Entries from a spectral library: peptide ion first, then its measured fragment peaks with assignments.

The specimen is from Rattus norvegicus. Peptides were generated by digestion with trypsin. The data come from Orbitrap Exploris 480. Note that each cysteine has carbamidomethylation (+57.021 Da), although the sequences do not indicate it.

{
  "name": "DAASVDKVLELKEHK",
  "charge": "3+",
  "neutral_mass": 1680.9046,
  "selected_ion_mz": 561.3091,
  "mz_array": [120.081, 129.102, 131.082, 136.076, 147.113, 159.076, 159.090, 159.113, 166.061, 171.149, 174.058, 175.119, 178.053, 185.165, 187.071, 197.128, 201.123, 204.134, 209.140, 210.025, 213.087, 225.124, 226.328, 237.135, 243.134, 244.129, 244.165, 251.150, 258.108, 260.197, 265.118, 284.172, 303.101, 319.161, 340.151, 343.198, 350.218, 371.229, 413.214, 429.271, 432.247, 504.297, 529.301, 541.309, 654.393, 669.393, 698.378, 748.428, 771.485, 783.436, 786.399, 813.402, 877.442, 883.560, 884.566, 893.372, 896.522, 995.601, 1021.629, 1238.709, 1389.655, 1424.810, 1477.834, 1518.705],
  "intensity_array": [11, 91, 9, 29, 46, 100, 12, 8, 17, 6, 15, 18, 6, 7, 73, 6, 14, 46, 7, 9, 6, 6, 14, 32, 5, 15, 12, 6, 12, 25, 6, 14, 39, 37, 6, 6, 10, 9, 7, 13, 7, 9, 5, 9, 12, 7, 7, 20, 11, 12, 7, 7, 9, 8, 26, 6, 23, 14, 17, 10, 10, 22, 5, 6],
  "assignment": ["", "y1-H2O", "", "", "y1", "a2", "", "", "", "", "", "", "", "", "b2", "", "", "", "", "", "", "", "", "", "", "", "", "", "b3", "", "", "y2", "", "", "", "internal VDK", "", "internal ELK", "y3", "", "", "", "", "y4", "y5", "y11^2+", "", "y13^2+", "", "y6", "b8", "", "", "", "", "", "y7", "", "", "y10", "", "y12", "y13-H2O", ""]
}
Posterior probability: 99%